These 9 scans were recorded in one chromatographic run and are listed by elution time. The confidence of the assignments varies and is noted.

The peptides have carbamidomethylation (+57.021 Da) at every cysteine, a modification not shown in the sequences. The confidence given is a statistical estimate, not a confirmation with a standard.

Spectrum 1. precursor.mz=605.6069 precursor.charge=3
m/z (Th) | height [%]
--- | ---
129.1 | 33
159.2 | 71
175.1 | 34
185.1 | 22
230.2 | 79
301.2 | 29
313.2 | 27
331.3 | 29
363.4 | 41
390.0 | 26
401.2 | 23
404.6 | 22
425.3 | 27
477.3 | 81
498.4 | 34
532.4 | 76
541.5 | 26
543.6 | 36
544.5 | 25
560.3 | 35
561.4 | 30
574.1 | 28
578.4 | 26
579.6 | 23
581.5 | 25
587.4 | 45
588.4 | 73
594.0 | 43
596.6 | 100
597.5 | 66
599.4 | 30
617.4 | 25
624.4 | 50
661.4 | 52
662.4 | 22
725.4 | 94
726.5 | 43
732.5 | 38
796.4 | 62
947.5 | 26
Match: TGAASTQAGSDAATM(ox)NSTR at M+1
Assignment confidence: very strong
Monoisotopic mass: 1812.7908 Da; Measured neutral mass: 1813.799 Da (M+1 peak)
Annotation: 725.4 [y6] | 477.3 [y4] | 230.2 [b3] | 159.2 [b2] | 796.4 [y7] | 624.4 [y5] | 363.4 [y3] | 175.1 [y1] | 301.2 [b4] | 947.5 [b11] | 617.4 [b7]

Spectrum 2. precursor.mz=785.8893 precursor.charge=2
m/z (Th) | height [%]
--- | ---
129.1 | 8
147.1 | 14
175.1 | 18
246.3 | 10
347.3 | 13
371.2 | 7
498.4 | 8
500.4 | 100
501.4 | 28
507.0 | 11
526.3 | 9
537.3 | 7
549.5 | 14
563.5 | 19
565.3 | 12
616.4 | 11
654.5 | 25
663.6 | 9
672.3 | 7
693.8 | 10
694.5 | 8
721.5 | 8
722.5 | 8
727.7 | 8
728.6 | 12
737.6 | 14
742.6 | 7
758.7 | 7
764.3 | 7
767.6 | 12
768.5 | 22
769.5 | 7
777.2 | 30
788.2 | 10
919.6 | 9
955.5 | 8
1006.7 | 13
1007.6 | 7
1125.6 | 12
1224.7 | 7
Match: PSGEGHSSTDGLVTVK
Assignment confidence: very strong
Monoisotopic mass: 1569.7635 Da; Measured neutral mass: 1569.764 Da
Annotation: 777.2 [precursor-H2O(2+)] | 563.5 [b12(2+) or y11-H2O(2+)] | 147.1 [y1] | 737.6 [y15(2+)] | 1006.7 [y10] | 347.3 [y3] | 1125.6 [b12 or y11-H2O] | 565.3 [b6] | 728.6 [y15-H2O(2+)] | 507.0 [b11(2+)] | 616.4 [y6] | 246.3 [y2] | 693.8 [y14(2+)] | 663.6 [b14(2+)] | 919.6 [y9] | 129.1 [y1-H2O] | 955.5 [b10] | 721.5 [b8-H2O] | 1224.7 [b13] | 371.2 [b4] | 537.3 [a6] | 1007.6 [y10 isotope]

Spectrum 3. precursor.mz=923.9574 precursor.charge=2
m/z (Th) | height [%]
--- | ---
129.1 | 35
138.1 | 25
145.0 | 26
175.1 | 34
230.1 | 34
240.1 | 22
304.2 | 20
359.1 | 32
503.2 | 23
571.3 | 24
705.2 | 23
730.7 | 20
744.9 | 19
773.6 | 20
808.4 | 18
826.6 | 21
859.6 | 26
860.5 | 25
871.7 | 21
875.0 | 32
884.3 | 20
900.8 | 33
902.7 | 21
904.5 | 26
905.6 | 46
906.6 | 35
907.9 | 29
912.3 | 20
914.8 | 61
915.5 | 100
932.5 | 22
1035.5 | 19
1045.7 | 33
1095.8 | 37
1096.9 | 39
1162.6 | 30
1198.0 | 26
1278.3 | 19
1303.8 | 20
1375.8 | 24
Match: TQELAEELEKQNEER at M+1
Assignment confidence: strong
Monoisotopic mass: 1844.8752 Da; Measured neutral mass: 1845.900 Da (M+1 peak)
Annotation: 914.8 [precursor-H2O(2+)] | 230.1 [b2] | 175.1 [y1] | 1045.7 [y8] | 359.1 [b3] | 932.5 [y7] | 304.2 [y2] | 1303.8 [y10]

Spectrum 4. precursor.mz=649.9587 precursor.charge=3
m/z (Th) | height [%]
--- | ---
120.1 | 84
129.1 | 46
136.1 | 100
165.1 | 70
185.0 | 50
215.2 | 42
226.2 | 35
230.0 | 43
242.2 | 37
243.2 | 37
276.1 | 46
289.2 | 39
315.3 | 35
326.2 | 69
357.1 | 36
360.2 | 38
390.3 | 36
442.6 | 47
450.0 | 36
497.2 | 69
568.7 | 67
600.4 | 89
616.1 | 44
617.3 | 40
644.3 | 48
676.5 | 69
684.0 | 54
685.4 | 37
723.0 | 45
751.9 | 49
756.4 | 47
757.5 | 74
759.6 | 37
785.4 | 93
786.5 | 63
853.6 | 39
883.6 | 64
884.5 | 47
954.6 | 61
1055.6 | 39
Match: FQENCDVNAICVHANR at M+1
Assignment confidence: moderate
Measured neutral mass: 1946.854 Da (M+1 peak)
Annotation: 120.1 [imm. F] | 676.5 [b11(2+)] | 497.2 [y4] | 756.4 [y6] | 276.1 [b2] | 289.2 [y2] | 360.2 [y3]

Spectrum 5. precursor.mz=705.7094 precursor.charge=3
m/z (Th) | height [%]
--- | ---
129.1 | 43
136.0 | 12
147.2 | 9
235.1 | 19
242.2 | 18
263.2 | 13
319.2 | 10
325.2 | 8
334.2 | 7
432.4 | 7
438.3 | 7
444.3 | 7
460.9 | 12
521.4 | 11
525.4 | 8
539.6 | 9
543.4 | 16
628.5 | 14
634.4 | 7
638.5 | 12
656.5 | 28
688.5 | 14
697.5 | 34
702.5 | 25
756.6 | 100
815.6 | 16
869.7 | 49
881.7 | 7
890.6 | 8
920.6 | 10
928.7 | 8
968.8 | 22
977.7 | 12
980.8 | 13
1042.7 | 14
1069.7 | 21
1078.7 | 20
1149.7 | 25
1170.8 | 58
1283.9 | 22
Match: unidentified
Measured neutral mass: 2114.106 Da

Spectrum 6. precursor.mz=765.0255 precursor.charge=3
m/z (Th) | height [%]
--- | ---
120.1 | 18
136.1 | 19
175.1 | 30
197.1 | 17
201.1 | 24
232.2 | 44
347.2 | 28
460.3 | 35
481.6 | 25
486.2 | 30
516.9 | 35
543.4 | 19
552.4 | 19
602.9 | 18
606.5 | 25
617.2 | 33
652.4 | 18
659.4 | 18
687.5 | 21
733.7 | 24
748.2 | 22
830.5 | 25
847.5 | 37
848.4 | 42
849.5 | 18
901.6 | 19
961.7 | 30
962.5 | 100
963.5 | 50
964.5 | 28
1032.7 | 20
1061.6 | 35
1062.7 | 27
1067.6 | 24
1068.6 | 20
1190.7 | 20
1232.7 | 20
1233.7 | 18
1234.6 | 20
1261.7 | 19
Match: TTDN(deam)KSAELAAEVDCNLLDGR
Assignment confidence: strong
Monoisotopic mass: 2292.0540 Da; Measured neutral mass: 2292.055 Da
Annotation: 962.5 [y8] | 963.5 [y8 isotope] | 232.2 [y2] | 848.4 [b8] | 847.5 [y7] | 460.3 [y4] | 516.9 [b10(2+)] | 1061.6 [y9] | 617.2 [b12(2+)] | 175.1 [y1 or a2] | 961.7 [b9] | 347.2 [y3] | 1062.7 [y9 isotope] | 830.5 [b8-H2O or y7-NH3] | 481.6 [b9(2+)] | 687.5 [y6] | 1190.7 [y10] | 1232.7 [b12] | 1032.7 [b10] | 1261.7 [y11] | 543.4 [b5-H2O or b11-H2O(2+)] | 552.4 [b11(2+)] | 659.4 [y18(3+)] | 849.5 [b8 isotope] | 1233.7 [b12 isotope]

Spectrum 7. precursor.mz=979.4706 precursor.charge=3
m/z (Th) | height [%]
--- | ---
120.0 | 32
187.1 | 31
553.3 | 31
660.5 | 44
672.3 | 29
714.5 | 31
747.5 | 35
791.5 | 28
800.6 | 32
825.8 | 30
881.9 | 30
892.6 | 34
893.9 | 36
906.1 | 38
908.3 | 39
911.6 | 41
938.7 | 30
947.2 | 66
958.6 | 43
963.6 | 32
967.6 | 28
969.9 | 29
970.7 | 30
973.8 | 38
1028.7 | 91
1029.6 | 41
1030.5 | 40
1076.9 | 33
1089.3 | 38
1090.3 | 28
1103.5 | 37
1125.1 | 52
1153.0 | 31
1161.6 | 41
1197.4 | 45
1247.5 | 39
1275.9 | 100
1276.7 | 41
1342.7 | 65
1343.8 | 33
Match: GEAQGTSTSTSFTIHECLPALSPGFPSR at M+1
Assignment confidence: strong
Monoisotopic mass: 2934.3818 Da; Measured neutral mass: 2935.390 Da (M+1 peak)
Annotation: 1275.9 [y24(2+)] | 1028.7 [y10] | 660.5 [y6] | 1029.6 [y10 isotope] | 1247.5 [y23(2+)] | 893.9 [y25(3+)] | 747.5 [y7] | 120.0 [imm. F] | 714.5 [b8-H2O] | 187.1 [b2] | 1153.0 [y21(2+)] | 791.5 [a9]

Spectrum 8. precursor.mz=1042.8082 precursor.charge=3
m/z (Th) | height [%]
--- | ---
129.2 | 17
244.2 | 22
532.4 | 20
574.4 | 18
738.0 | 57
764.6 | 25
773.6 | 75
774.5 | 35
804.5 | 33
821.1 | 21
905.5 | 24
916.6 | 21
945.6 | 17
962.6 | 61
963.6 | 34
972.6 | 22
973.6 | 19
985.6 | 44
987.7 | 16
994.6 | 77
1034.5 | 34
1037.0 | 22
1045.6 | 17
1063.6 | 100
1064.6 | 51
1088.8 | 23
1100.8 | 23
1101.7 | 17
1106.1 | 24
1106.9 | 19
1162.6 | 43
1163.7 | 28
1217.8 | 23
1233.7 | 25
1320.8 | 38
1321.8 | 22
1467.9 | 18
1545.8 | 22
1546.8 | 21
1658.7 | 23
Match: DGAVDDSRGVEDEEALFSAVTGTGGYSQHR at M+1
Assignment confidence: strong
Monoisotopic mass: 3124.3970 Da; Measured neutral mass: 3125.403 Da (M+1 peak)
Annotation: 1063.6 [y10] | 773.6 [b15(2+)] | 962.6 [y9] | 738.0 [b14(2+)] | 1064.6 [y10 isotope] | 985.6 [y28(3+)] | 1162.6 [y11] | 1320.8 [y13] | 963.6 [y9 isotope] | 804.5 [y7] | 1163.7 [y11 isotope] | 1233.7 [y12] | 764.6 [b15-H2O(2+)] | 905.5 [y8] | 1658.7 [b16] | 972.6 [b10] | 1545.8 [b15] | 1037.0 [precursor-H2O(3+)] | 1321.8 [y13 isotope] | 244.2 [b3] | 1546.8 [b15 isotope] | 821.1 [b16-H2O(2+)] | 532.4 [y10(2+)] | 1467.9 [y14] | 945.6 [y9-NH3] | 1045.6 [y10-H2O]

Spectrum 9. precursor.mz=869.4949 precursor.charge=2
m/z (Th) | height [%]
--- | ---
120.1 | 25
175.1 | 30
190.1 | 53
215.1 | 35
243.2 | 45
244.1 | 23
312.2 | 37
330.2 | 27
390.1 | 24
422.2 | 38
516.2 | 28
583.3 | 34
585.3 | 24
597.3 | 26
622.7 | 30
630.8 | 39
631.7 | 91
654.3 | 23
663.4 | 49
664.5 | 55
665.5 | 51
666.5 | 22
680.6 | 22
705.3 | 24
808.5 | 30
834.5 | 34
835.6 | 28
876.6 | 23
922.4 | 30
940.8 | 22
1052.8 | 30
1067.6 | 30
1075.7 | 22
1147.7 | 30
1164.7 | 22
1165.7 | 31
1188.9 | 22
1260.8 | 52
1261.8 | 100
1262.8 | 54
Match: VTVLCLEN(deam)GAPPILIK
Assignment confidence: weak
Measured neutral mass: 1736.975 Da
Annotation: 663.4 [y12(2+)] | 583.3 [y5 or y11(2+)] | 1165.7 [y11] | 1052.8 [y10] | 808.5 [y8] | 654.3 [y12-H2O(2+)] | 680.6 [y6]

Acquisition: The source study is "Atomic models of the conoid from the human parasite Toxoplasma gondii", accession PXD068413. Source species: Toxoplasma gondii. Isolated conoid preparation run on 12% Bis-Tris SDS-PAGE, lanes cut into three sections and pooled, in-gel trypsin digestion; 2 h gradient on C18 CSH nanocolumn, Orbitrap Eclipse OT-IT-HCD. The proteins underwent trypsin digestion. Acquisition instrument: Orbitrap Eclipse. Fragment m/z values are accurate only to about 0.5.